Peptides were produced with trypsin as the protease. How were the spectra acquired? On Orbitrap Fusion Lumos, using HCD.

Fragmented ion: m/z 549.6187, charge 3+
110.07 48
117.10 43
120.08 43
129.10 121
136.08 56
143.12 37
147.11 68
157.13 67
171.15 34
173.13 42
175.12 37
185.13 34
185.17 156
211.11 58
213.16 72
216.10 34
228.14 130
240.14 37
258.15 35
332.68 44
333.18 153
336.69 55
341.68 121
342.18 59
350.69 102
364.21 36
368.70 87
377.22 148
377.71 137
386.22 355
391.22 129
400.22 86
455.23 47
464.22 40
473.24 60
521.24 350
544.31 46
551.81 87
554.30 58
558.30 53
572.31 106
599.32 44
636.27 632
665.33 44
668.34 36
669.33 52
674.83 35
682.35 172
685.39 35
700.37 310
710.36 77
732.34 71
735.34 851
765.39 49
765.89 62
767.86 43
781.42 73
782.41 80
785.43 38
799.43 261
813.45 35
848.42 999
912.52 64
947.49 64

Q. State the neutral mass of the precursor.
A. First m/z − 1.00728, then × 3: 1645.834 Da.

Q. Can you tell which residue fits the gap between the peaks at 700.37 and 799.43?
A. Gap of 99.06 observed, consistent with residue mass 99.07 for valine (V).

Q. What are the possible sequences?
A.
1. VQKENTVIVDGMGEK (99%)

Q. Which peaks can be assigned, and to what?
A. {"y1-H2O": 129.10, "y1": 147.11, "int. VI-CO": 185.17, "b2-NH3": 211.11, "int. VI": 213.16, "int. NT": 216.10, "b2": 228.14, "y2-H2O": 258.15, "y3": 333.18, "b6-H2O^2+": 341.68, "b6-NH3^2+": 342.18, "b6^2+": 350.69, "b7-H2O^2+": 391.22, "b7^2+": 400.22, "y4": 464.22, "int. KENT": 473.24, "y5": 521.24, "b5": 599.32, "y6": 636.27, "b6-H2O": 682.35, "b6": 700.37, "y13^2+": 710.36, "y7": 735.34, "y14-H2O^2+": 765.39, "y14-NH3^2+": 765.89, "b7-H2O": 781.42, "b7-NH3": 782.41, "b7": 799.43, "y8": 848.42, "b8": 912.52, "y9": 947.49}

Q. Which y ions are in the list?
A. y1, y3, y4, y5, y6, y7, y8, y9 and y13.